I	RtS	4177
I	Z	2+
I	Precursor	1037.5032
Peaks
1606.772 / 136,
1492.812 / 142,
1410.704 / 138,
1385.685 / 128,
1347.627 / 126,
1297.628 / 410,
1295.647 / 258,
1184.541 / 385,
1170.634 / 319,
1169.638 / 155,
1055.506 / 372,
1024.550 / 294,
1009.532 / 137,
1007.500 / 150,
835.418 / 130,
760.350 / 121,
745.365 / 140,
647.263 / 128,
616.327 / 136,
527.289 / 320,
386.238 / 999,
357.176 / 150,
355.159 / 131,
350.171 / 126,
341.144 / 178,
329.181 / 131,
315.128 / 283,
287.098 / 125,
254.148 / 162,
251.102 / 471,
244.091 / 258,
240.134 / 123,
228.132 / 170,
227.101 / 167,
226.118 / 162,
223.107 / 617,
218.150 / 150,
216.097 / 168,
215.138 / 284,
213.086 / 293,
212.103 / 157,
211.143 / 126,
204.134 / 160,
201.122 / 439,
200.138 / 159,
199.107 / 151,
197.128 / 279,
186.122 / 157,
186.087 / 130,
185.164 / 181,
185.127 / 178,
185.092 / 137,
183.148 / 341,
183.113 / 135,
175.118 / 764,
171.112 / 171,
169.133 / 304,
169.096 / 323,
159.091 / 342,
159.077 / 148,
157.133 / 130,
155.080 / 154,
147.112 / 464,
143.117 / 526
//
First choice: SYVANELLEFYETEPAAK 99%
Modified residues: none
Molecular formula: C95H140N20O32
Intensity explained: 38%
Cleavages seen: 11 of 17
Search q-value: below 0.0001
Species: Phaeodactylum tricornutum
Stretches of unproven order: S1-Y2, A4-E6, F10-Y11, T13-E14, P15-A16
Interpreted peaks:
y4	386.24
a2	223.11
b2	251.10
y1	147.11
y2-17	201.12
y11	1297.63
y10	1184.54
y9	1055.51
int ANE	315.13
y2-18	200.14
int NEL	357.18
y2	218.15
y7	745.37
y12	1410.70
y6	616.33
b6-17	647.26
b3	350.17
int PAA	240.13
b7-17	760.35

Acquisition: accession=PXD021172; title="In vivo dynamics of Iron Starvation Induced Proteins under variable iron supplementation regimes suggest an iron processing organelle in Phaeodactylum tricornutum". The sample material stems from Phaeodactylum tricornutum. Sample details: material: cells. Proteins were subjected to digestion with trypsin. The experiment used Q Exactive Plus as its mass spectrometer.